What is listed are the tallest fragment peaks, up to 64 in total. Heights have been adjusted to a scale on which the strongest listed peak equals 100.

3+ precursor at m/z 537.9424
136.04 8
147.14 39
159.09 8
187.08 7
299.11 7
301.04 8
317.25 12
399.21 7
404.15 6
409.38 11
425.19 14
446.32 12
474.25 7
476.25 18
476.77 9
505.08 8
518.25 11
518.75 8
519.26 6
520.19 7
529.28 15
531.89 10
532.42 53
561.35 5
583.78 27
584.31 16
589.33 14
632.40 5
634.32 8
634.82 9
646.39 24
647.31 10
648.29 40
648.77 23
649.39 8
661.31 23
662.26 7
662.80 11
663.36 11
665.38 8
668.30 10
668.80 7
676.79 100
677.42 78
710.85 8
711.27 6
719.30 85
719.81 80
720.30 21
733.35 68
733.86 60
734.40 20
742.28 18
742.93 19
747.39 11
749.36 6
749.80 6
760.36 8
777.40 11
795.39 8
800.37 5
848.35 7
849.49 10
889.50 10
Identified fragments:
y1 +K: 147.14
y3 +GL: 317.25
y3++: 159.09
y4 +E: 446.32
y6 +GE: 632.40
y7 +Y: 795.39
y8++ +R: 476.25
b3 +REI: 399.21
b5 +FD: 661.31
b6++ +R: 409.38
b9++ +YGE: 583.78
b10++ +E: 648.29
b11++ +G: 676.79
b12++ +L: 733.35
b4-NH3: 529.28
imm. Y: 136.04
b5 isotope: 662.26
Plausible peptides:
#1 REIFDRYGEEGLK	0.99
Modifications: none; Chemical formula: C71H110N20O23; Cleavages seen: 8 of 12; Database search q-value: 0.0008; Taxon: Homo sapiens; Observed mass: 1610.805 Da; Order taken from the database: R1-I3, F4-D5, G8-E9

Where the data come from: The sample was prepared from Homo sapiens. Guanidine hydrochloride lysis, LysC/trypsin digestion, C18 desalting; label-free DDA on EASY-nLC 1200 with 50-cm C18 column coupled to Orbitrap Eclipse, HCD fragmentation with ion trap detection. Sample conditions: clinical group: ovarian surgery patients. The sample was digested using trypsin. For these measurements the instrument was Orbitrap Eclipse and fragmentation was done by HCD. Low-resolution MS/MS; allow 0.5 m/z on fragment masses.